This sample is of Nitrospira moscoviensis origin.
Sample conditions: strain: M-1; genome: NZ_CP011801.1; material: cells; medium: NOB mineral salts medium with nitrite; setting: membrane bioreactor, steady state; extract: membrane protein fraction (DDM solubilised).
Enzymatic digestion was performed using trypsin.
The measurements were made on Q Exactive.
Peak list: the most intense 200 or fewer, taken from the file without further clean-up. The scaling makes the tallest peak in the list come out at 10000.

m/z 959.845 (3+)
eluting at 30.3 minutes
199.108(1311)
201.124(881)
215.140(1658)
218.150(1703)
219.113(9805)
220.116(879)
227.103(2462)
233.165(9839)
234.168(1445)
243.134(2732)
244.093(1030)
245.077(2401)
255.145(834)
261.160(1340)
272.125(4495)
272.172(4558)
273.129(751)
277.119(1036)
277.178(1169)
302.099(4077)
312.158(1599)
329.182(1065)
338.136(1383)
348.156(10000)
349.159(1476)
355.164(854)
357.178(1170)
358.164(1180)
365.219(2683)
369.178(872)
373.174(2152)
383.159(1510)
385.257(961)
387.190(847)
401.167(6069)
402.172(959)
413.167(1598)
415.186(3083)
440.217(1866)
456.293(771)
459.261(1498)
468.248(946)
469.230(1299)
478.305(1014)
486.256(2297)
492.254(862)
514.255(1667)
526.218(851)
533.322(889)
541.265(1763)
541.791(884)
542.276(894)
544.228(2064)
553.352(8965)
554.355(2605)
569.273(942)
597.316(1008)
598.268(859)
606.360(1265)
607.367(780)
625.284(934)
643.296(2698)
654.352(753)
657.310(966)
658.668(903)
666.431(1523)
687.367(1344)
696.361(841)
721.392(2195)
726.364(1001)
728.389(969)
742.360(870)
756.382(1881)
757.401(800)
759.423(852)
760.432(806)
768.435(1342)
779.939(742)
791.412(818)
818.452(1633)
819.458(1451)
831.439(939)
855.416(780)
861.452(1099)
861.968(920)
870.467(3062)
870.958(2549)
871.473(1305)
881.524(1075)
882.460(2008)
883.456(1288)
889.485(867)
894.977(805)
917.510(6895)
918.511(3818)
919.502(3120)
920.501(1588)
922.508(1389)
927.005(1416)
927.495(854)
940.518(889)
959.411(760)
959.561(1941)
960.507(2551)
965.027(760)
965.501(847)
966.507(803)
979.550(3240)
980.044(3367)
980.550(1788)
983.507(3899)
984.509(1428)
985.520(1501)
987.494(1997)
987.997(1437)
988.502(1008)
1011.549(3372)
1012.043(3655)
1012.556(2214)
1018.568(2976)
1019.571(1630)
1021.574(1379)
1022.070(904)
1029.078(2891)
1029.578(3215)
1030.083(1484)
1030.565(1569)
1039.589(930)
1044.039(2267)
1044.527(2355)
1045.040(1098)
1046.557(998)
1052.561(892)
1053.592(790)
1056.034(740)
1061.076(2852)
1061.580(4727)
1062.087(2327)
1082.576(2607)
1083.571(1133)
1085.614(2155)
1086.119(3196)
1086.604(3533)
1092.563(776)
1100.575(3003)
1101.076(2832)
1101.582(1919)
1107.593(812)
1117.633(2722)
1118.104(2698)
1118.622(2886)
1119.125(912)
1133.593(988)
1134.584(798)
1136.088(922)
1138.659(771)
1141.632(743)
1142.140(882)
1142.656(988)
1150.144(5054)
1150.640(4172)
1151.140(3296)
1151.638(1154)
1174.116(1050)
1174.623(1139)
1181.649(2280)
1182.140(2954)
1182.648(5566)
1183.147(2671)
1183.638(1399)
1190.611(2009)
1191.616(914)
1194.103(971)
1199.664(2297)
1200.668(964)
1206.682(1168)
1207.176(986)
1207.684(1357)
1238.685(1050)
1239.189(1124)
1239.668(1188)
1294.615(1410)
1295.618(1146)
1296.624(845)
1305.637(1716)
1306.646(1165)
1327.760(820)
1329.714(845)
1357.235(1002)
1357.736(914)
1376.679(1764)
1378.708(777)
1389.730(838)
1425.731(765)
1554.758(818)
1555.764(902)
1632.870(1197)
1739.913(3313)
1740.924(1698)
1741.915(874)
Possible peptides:
1. VGDEIEIVGLRPTQSTVVTGVEM[Oxidation]FRK as its M+1 isotope - unlikely, 35%
Precursor neutral mass: 2876.513 Da (M+1 peak)
Peaks accounted for:
401.167 b4
1182.648 b11 isotope
1061.580 y19++ isotope
272.125 b3
983.507 y8
1012.043 y18++ isotope
1011.549 y18++
980.044 y18-CH4SO++ isotope
979.550 y18-CH4SO++
1029.578 y19-CH4SO++ isotope
919.502 y8-CH4SO
1018.568 y9-CH4SO
1029.078 y19-CH4SO++
1061.076 y19++
1117.633 y20++
643.296 b6
1082.576 y9
1062.087 y19++ 2nd isotope
486.256 a5
1181.649 b11
373.174 a4
882.460 y7
756.382 b7
980.550 y18-CH4SO++ 2nd isotope
514.255 b5
818.452 y7-CH4SO
1019.571 y9-CH4SO isotope
920.501 y8-CH4SO isotope
383.159 b4-H2O
985.520 y8 2nd isotope
1030.083 y19-CH4SO++ 2nd isotope
819.458 y7-CH4SO isotope
984.509 y8 isotope
883.456 y7 isotope
1083.571 y9 isotope
1239.189 y22++ isotope
1238.685 y22++
597.316 y4
726.364 y5
728.389 a7
402.172 b4 isotope
625.284 b6-H2O
1052.561 y19-NH3++
533.322 y4-CH4SO
541.791 y9++
889.485 b17-NH3++
492.254 y8++
965.501 y8-H2O
791.412 y14-NH3++
966.507 y8-H2O isotope
273.129 b3 isotope